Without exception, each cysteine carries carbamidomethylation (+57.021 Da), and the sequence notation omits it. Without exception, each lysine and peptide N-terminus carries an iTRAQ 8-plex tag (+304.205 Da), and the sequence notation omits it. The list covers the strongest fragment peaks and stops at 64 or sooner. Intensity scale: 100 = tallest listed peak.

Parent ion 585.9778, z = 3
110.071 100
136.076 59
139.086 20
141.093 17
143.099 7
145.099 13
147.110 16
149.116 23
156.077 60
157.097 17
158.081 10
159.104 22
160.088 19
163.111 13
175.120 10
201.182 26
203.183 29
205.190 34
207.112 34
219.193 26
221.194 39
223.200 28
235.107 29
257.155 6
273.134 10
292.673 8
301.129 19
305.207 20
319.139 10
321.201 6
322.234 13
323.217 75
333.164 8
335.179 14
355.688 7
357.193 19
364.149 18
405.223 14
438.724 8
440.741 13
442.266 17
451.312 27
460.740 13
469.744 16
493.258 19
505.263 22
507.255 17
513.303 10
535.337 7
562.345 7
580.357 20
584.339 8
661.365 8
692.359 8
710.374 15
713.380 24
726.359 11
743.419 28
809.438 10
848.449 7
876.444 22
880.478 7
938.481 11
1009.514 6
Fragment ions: immonium H (110.071), immonium Y (136.076), b_2++ (257.155), b_3++ (292.673), cleaved tag (305.207), b_4++ (357.193), internal-AEY (364.149), b_5++ (438.724), y_4++ (440.741), b_1 (442.266), y_1 (451.312), b_6++ (507.255), b_2 (513.303), y_2-H2O (562.345), y_2 (580.357), b_3 (584.339), b_4 (713.380), y_3 (743.419), a_5 (848.449), b_5 (876.444), y_4 (880.478)
Best match: HAAEYHYEK (99%)
Modifications: only the fixed ones; Molecular formula: C66[13C]14H118N20[15N]2O22; Monoisotopic mass: 1754.9201 Da; Cleavages seen: 8 of 8; Observed mass: 1754.912 Da; Order not shown by the fragments: none

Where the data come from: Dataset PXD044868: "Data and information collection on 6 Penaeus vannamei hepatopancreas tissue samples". The sample analysed here came from Penaeus vannamei. Conditions of this sample: material: hepatopancreas; treatment: white spot syndrome virus infection; time: 12 h post infection. Proteolysis was carried out with trypsin. Instrument | Q Exactive HF.